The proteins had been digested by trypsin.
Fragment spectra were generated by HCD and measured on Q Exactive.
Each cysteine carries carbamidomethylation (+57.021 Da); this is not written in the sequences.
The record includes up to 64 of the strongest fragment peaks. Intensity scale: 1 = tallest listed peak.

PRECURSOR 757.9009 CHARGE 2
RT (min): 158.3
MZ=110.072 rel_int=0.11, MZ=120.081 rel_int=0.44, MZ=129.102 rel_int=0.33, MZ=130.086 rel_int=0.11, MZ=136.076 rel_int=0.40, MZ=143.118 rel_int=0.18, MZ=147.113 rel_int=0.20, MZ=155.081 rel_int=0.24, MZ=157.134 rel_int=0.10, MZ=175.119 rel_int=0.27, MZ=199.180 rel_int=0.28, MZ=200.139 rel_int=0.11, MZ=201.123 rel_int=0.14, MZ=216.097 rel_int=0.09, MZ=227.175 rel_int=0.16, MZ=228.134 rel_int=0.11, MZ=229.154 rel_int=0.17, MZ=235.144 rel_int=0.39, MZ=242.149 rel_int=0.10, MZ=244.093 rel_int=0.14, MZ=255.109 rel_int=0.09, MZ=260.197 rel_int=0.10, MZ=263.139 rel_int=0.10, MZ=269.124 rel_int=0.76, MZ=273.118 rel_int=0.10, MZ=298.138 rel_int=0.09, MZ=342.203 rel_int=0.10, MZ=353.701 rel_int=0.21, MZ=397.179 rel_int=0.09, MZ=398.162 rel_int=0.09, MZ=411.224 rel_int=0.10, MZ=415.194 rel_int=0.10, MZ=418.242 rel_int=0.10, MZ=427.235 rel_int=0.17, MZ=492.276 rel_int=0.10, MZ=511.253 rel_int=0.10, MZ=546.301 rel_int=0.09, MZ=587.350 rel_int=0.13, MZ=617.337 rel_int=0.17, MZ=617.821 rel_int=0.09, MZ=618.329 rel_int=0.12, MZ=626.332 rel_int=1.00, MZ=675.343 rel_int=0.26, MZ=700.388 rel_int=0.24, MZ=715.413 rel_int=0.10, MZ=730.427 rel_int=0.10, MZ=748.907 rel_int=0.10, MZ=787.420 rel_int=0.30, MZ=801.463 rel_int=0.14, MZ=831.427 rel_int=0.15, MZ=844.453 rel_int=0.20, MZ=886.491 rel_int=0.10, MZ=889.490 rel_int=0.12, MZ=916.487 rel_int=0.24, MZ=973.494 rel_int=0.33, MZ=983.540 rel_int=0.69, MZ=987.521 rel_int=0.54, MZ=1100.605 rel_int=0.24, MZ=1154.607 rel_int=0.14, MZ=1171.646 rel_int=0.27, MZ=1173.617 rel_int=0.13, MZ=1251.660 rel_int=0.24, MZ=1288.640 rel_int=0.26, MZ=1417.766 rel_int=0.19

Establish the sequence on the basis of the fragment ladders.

Precursor: m/z 757.9009; charge: 2+; neutral mass: 1513.787 Da.

y ladder, starting at 19.018 for water plus a proton, read from the C-terminus:
y1 175.119: +156.101 = R
y? 418.242: +243.123 = a gap consistent with D + K, or R + S
y? 546.301: +128.059 = Q
y? 617.337: +71.036 = A
y? 730.427: +113.090 = L/I
y? 801.463: +71.036 = A
y? 916.487: +115.024 = D
y? 987.521: +71.034 = A
y? 1100.605: +113.084 = L/I
y? 1171.646: +71.041 = A
Delta (MH+ - last y): 343.15 = residues left unassigned

The b series is read from the N-terminus and starts from a proton (1.007):
b? 273.118: +272.111 = residues left unassigned
b? 415.194: +142.076 = possibly A + A

Between the cleavages of b 273.118 and y 1171.646, by the precursor mass: 71.04 = A

Partial sequence: <gap 272.111>AALADALAQ<gap 243.123>R. L = Leu or Ile.

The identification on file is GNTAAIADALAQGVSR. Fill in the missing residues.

272.111: GNT, 272.112 by calculation
243.123: GVS, 243.122 by calculation
Whole peptide: calculated 1513.785 Da, measured 1513.787.

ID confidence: almost certain
Peaks accounted for:
175.119 → y1
255.109 → b3-H2O
273.118 → b3
397.179 → b5-H2O
415.194 → b5
418.242 → y4
511.253 → b6-NH3
546.301 → y5
617.337 → y6
730.427 → y7
801.463 → y8
916.487 → y9
987.521 → y10
1100.605 → y11
1154.607 → y12-NH3
1171.646 → y12